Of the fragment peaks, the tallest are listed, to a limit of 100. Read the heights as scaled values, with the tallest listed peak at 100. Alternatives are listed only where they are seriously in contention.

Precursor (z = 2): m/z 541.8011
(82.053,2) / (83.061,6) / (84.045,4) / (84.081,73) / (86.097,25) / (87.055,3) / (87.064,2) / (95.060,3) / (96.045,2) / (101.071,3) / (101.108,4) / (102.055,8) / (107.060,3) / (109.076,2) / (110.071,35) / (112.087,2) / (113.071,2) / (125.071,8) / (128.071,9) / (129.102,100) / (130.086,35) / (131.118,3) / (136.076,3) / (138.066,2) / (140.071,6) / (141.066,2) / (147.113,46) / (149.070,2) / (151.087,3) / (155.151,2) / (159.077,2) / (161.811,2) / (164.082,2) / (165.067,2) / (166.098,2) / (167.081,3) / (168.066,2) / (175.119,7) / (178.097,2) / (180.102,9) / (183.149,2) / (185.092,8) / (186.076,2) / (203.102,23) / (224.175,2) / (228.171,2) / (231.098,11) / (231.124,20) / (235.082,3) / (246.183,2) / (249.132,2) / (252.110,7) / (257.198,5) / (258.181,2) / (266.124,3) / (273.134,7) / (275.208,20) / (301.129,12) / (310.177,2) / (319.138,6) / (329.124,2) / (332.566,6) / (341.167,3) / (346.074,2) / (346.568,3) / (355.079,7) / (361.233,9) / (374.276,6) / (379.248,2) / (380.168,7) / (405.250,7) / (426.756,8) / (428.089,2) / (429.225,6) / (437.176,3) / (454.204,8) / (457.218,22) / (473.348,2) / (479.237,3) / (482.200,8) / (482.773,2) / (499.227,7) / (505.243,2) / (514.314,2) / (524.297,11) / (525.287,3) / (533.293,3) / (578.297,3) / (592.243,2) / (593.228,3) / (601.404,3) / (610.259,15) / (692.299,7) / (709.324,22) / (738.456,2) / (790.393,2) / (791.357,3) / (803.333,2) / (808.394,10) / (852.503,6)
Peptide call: TENHQVVKK, 0.99
Theoretical neutral mass: 1081.5880 Da
Error: -0.3 ppm
Explained intensity: 61%
Backbone bonds with an ion: 7 of 8
Source protein: Cell division control protein 24 (CDC24, P11433)
Species: Saccharomyces cerevisiae
Matched peaks:
* 129.10 = y1-H2O
* 84.08 = imm(K-NH3)
* 147.11 = y1
* 130.09 = y1-NH3
* 110.07 = imm(H)
* 203.10 = a2
* 709.32 = b6
* 275.21 = y2
* 610.26 = b5
* 231.10 = b2
* 808.39 = b7
* 454.20 = a4
* 482.20 = b4
* 426.76 = y7++
* 102.06 = imm(E)
* 692.30 = b6-NH3
* 380.17 = internal NHQ
* 852.50 = y7
* 374.28 = y3
* 257.20 = y2-H2O
* 84.05 = imm(E-H2O)
* 101.11 = imm(K)
* 601.40 = y5
* 101.07 = imm(Q)
* 479.24 = internal NHQV
* 533.29 = precursor-NH3++
* 87.06 = imm(N)
* 593.23 = b5-NH3
* 258.18 = y2-NH3
* 738.46 = y6
* 473.35 = y4
* 592.24 = b5-H2O

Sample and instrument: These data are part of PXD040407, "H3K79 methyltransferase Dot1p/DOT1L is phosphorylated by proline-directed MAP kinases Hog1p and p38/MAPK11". The sample material stems from Saccharomyces cerevisiae. The study maps sites on the H3K79 methyltransferase Dot1p that are phosphorylated by the MAP kinase Hog1p, using in vitro kinase assays with dead-kinase controls (Hog1p-K52R, Hog1p-D144A) to rule out co-purified kinases. This entry holds one run: Dot1p purified from a yeast hog1 slt2 double-knockout strain. enzyme=trypsin. Recorded on Q Exactive HF.